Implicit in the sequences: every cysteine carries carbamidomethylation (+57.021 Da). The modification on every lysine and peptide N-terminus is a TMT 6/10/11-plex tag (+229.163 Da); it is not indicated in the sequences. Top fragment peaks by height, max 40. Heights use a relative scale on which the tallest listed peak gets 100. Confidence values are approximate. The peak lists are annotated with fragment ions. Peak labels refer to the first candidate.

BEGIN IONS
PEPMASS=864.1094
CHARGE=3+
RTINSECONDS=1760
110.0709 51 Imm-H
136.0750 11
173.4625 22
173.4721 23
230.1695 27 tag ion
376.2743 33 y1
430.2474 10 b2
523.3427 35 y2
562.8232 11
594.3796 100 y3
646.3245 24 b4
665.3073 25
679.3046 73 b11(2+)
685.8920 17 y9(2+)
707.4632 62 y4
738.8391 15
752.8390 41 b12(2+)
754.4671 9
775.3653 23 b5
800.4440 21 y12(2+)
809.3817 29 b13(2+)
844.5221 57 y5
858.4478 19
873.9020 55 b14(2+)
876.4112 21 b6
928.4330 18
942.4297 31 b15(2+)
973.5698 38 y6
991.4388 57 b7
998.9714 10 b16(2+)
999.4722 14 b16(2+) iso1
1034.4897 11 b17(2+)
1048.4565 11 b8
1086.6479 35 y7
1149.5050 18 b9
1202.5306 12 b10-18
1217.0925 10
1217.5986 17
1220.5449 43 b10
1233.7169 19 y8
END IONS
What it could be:
* AETDETN[Deamidated]GTAHFLEHLAFK	0.99
Formula: C110[13C]8H178N26[15N]2O37
Precursor mass error: -2.0 ppm
Cleavages seen: 16 of 18
Protein: mitochondrial processing peptidase (CTHT_0055060, G0SBW8)
Species: Chaetomium thermophilum
Precursor neutral mass: 2589.306 Da

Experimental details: Species of origin: Thermochaetoides thermophila. The sample: strain: CGMCC 3.17990; material: mycelium; medium: CCM medium; time: 3 days growth; temperature: 30, 50 and 55 °C mixed in one TMT set; fraction: 10. Digestion: trypsin. Instrument: Q Exactive Plus; fragmentation: HCD.